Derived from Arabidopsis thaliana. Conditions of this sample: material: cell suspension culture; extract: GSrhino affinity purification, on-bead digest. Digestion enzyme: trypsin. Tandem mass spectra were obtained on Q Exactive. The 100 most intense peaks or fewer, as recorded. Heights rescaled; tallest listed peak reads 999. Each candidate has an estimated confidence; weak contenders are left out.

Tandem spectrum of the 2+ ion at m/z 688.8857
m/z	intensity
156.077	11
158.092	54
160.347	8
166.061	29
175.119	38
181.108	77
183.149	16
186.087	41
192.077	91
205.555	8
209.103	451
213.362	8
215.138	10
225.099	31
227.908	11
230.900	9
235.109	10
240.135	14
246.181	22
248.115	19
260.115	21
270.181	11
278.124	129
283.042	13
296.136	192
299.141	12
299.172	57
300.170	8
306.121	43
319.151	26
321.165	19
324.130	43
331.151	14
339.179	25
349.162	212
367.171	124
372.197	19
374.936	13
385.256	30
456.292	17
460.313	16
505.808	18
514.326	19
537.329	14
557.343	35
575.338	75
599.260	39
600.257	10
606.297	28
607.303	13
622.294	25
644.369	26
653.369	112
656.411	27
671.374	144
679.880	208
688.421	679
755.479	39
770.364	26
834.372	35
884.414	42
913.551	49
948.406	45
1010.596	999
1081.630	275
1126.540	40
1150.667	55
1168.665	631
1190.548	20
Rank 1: AHSAPGTVVTAPLR, firm
Modifications: none
Theoretical neutral mass: 1375.7572 Da
Explained intensity: 68%
Stretches of unproven order: G6-T7, P12-L13
Marked peaks:
y1-17	158.092
y1	175.119
a2	181.108
b2	209.103
internal HS	225.099
b3-18	278.124
b3	296.136
a4	339.179
b4-18	349.162
b4	367.171
y3	385.256
y4	456.292
y10^2	505.808
y5	557.343
b7	622.294
y13-18^2	644.369
y13^2	653.369
y6	656.411
p-18^2	679.880
y7	755.479
y9	913.551
y10	1010.596
y11	1081.630
y12-18	1150.667
y12	1168.665